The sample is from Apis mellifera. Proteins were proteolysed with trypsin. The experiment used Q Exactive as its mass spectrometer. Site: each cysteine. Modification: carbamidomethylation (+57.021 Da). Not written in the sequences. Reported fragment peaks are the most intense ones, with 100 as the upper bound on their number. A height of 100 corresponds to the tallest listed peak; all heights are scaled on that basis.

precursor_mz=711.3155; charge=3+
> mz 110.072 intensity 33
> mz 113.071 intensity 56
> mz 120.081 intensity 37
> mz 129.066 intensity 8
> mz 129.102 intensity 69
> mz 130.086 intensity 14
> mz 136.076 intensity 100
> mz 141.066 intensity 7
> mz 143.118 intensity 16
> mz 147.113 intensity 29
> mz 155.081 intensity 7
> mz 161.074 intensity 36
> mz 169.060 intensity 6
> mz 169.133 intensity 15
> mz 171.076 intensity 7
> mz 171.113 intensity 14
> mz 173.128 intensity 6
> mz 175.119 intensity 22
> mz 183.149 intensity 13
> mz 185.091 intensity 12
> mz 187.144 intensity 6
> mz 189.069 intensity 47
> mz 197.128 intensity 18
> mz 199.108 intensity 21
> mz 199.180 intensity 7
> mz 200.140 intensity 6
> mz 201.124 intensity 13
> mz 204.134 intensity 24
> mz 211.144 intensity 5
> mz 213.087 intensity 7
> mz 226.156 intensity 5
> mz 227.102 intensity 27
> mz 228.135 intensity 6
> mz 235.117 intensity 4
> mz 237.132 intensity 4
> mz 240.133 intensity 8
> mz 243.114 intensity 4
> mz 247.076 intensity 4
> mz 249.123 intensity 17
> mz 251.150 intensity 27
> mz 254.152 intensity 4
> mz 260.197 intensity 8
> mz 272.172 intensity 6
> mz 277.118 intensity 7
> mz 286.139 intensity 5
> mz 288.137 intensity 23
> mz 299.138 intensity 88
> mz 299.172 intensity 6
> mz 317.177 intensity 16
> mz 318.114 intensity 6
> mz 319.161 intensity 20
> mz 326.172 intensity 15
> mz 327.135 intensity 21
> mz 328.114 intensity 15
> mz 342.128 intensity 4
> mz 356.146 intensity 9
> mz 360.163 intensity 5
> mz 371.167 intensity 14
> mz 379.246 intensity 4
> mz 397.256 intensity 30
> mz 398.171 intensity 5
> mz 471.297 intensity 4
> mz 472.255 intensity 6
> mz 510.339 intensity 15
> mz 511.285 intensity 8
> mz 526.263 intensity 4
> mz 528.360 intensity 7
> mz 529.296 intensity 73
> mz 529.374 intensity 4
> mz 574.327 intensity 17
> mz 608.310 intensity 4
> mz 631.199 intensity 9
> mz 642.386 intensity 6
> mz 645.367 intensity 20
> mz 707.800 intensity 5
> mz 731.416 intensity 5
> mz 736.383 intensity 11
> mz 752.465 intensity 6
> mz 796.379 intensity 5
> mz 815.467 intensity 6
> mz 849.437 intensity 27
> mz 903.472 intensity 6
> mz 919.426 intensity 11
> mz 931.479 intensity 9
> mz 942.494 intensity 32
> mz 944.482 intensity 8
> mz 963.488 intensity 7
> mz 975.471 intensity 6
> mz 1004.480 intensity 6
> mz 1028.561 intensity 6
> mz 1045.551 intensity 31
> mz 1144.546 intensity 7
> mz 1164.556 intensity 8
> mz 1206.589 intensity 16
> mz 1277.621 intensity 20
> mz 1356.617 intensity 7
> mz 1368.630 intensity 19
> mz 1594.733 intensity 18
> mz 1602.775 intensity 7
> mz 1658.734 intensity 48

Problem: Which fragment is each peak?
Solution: y1 +K = 147.11, y2 +L = 260.20, y3 +H = 397.26, y4 +I = 510.34, y6 +EL = 752.47, y13 = 1658.73, b2 +GM = 189.07, b3 +V = 288.14, y1-18 = 129.10, y1-17 = 130.09, y3-18 = 379.25, y13-64 = 1594.73, a2 = 161.07, H immonium = 110.07

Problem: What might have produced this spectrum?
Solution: GMVADPEECDM(+15.99)EELIHLK (very high)

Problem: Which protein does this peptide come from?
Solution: NADPH--cytochrome P450 reductase (LOC724870, A0A7M7H363), residues 128 to 145.

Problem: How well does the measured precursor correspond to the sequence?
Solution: The expected m/z is 711.3163, making the error -1.2 ppm.

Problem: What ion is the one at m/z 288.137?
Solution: The peak at m/z 288.137 is b3: the first 3 residues (GMV), charge 1+.